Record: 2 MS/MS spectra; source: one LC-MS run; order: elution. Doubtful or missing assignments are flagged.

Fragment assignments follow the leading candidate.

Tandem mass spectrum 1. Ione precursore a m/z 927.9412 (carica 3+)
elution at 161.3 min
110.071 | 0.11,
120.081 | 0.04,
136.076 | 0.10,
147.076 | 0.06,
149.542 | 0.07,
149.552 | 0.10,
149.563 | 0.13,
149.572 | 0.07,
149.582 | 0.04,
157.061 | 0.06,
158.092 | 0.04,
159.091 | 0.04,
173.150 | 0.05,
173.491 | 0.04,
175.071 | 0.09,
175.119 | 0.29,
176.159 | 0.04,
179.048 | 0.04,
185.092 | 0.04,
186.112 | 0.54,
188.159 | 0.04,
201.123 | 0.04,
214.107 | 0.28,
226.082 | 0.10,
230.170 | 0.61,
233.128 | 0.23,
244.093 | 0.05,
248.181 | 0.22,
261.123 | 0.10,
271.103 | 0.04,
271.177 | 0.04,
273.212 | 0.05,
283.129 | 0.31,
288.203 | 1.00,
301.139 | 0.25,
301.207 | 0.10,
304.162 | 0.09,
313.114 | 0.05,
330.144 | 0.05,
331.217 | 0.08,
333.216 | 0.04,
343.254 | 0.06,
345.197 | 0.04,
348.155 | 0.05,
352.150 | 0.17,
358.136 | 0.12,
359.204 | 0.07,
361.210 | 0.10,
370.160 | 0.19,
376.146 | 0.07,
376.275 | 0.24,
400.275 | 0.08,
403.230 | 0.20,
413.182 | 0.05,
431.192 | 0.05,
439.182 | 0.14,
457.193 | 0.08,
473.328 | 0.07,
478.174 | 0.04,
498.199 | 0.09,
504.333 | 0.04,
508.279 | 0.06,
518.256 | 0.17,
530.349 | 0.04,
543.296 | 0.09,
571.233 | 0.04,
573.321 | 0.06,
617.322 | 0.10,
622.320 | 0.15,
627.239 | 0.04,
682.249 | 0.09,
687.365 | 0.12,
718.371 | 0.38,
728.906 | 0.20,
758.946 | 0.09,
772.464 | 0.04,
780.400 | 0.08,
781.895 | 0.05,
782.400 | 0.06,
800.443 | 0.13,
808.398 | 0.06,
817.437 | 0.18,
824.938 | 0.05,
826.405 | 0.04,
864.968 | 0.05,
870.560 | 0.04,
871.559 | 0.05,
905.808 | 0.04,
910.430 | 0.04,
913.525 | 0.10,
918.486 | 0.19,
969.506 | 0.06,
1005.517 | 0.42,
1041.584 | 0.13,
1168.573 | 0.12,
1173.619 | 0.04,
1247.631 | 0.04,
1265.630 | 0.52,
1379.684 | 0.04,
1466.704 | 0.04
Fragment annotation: -
Candidates: no confident match

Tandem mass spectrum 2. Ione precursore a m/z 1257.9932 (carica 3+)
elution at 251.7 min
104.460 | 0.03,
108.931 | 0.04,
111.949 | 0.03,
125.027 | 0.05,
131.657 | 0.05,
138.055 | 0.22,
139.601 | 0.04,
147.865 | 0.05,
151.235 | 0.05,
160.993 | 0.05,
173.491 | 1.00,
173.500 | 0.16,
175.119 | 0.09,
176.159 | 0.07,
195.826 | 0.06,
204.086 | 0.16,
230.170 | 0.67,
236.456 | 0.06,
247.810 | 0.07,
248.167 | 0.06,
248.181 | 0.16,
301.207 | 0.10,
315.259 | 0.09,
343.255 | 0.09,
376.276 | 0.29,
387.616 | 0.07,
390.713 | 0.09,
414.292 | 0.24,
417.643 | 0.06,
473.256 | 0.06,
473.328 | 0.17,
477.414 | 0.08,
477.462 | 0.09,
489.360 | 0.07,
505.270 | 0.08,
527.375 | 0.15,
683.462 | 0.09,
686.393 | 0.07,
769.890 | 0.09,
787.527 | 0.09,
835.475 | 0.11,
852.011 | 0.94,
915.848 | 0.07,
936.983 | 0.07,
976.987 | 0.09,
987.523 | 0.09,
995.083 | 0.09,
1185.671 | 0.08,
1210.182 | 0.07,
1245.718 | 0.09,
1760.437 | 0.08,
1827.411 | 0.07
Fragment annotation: -
Candidates: unidentified

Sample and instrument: Organism of origin: Sus scrofa domesticus. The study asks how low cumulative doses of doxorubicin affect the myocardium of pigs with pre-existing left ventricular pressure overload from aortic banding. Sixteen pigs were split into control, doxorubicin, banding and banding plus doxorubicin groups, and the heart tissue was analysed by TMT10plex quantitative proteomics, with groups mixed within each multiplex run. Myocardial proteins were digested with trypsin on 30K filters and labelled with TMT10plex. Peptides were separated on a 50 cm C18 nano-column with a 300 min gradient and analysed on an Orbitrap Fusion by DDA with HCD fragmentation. Recorded for this sample: strain: Large White; material: myocardial tissue. Proteins were cut into peptides with trypsin. Mass spectrometer Orbitrap Fusion, fragmentation HCD.